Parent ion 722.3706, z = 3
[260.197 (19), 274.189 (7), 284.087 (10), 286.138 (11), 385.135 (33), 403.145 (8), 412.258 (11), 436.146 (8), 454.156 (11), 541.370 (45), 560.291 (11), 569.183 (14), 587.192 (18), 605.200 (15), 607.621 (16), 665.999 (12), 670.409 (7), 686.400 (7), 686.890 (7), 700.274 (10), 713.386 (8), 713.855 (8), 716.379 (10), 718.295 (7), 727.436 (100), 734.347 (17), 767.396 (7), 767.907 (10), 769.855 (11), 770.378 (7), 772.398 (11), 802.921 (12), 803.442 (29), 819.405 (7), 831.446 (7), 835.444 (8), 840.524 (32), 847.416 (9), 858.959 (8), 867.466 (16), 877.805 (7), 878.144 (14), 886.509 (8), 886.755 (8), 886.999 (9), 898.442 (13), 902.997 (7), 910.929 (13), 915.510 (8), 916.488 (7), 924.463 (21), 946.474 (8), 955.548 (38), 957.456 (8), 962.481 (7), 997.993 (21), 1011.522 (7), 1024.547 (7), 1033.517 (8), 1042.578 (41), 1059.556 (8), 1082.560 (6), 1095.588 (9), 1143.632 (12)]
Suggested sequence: VAFNEASLHHLDATVAWQR
Est. probability: 0.90
Also possible: none close
Modified residues: none | Formula: C97H145N29O28 | Theoretical neutral mass: 2164.0814 Da | Mass error: +4.0 ppm | Explained intensity: 11% | Backbone bonds with an ion: 9 of 18 | Protein's organism: Myxococcus xanthus | Observed mass: 2164.090 Da | Stretches of unproven order: N4-E5, S7-H10, A13-V15, A16-R19
Fragment matches: 560.291 y4; 831.446 y7; 946.474 y8; 1059.556 y9; 767.396 y13(2+); 802.921 y14(2+); 924.463 y16(2+); 997.993 y17(2+); 1033.517 y18(2+)

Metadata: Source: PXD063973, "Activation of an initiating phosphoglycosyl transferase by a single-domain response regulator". This one is from Myxococcus xanthus DK 1622. Conditions of this sample: strain: DK1622 background; material: cells. Proteins were digested with trypsin. The spectra come from Orbitrap Exploris 480, and fragmentation was by HCD.